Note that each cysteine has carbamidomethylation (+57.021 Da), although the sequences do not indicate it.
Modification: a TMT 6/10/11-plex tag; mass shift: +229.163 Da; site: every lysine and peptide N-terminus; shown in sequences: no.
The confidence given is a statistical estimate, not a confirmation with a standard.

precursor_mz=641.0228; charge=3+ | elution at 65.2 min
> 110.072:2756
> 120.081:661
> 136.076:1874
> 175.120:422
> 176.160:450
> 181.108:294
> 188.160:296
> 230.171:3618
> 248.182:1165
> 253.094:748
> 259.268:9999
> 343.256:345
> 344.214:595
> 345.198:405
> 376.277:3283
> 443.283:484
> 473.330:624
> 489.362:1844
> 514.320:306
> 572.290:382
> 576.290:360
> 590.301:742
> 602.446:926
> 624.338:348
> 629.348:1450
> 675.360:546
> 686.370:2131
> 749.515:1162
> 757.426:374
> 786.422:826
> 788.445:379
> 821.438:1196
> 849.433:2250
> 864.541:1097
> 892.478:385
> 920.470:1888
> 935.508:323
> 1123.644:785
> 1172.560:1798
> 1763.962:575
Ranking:
* NVADGYAHN[Deamidated]FLIK, 99%
Mass error: -2.4 ppm
Intensity explained: 61%
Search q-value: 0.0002
From protein: Large ribosomal subunit protein bL9 (rplI, P37437)
Position in protein: 20-32
Taxon: Bacillus subtilis
Precursor neutral mass: 1920.047 Da
Order not fixed by the main ion series: none
Marked peaks: tag ion = 230.171; y1 = 376.277; immonium H = 110.072; b6 = 849.433; b5 = 686.370; b7 = 920.470; immonium Y = 136.076; y2 = 489.362; b9 = 1172.560; b4 = 629.348; a6 = 821.438; y4 = 749.515; y5 = 864.541; y3 = 602.446; int. HN[Deamidated] = 253.094; immonium F = 120.081; b1 = 344.214; b2 = 443.283; a7 = 892.478; b3 = 514.320

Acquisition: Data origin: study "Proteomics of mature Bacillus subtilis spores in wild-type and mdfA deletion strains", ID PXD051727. Sample origin: Bacillus subtilis PY79. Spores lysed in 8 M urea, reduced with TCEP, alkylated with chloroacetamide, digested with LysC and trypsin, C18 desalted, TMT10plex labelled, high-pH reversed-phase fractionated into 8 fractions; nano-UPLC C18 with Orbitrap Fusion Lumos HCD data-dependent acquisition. Experimental condition: strain: PY79; material: mature spores; extract: high pH reversed-phase peptide fraction; fraction: 4. The peptides come from proteins digested with trypsin.